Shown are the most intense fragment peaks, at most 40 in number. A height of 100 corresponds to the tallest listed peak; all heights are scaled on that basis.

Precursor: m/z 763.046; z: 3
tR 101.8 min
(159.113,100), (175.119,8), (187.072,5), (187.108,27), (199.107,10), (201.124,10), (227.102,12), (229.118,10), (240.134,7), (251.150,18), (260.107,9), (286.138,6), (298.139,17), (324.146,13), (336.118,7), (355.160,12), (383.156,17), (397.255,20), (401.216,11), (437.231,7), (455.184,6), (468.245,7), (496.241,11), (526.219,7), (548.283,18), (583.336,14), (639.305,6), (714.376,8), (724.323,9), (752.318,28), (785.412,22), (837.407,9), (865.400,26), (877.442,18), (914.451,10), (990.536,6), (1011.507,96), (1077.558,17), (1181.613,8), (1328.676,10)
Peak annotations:
- 159.113: a2
- 1011.507: y8
- 752.318: int(PEAMWH)
- 187.108: b2
- 785.412: y6
- 397.255: y3
- 251.150: int(HL)
- 298.139: b3-18
- 583.336: y4
- 324.146: int(WH)
- 355.160: b4-18
- 227.102: int(PE)
- 199.107: int(PE-28)
- 229.118: int(VE)
- 1328.676: y11
- 914.451: y7
- 201.124: int(VE-28)
- 260.107: int(MQ)
- 1181.613: y10
- 714.376: y5
- 437.231: int(WHL)
- 526.219: int(AMWH)
- 455.184: int(MWH)
- 286.138: int(VEG)
- 187.072: int(EG)
Top candidate: SVEGVDLMQFGIPEAMWHLK (90%)
PTMs: none
Formula: C104H159N25O29S2
Calculated mass: 2286.1177 Da
Bonds covered: 9 of 19
Source protein: Fumarate hydratase class I (BG04_2678, A0A0B6ASM6)
Protein's organism: Priestia megaterium
Order not fixed by the main ion series: S1-V2, E3-Q9, G11-I12, H18-K20

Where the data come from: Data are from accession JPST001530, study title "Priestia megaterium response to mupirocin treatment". The sample analysed here came from Priestia megaterium NBRC 15308 = ATCC 14581. The proteins were cleaved with trypsin. Tandem mass spectra were obtained on Q Exactive.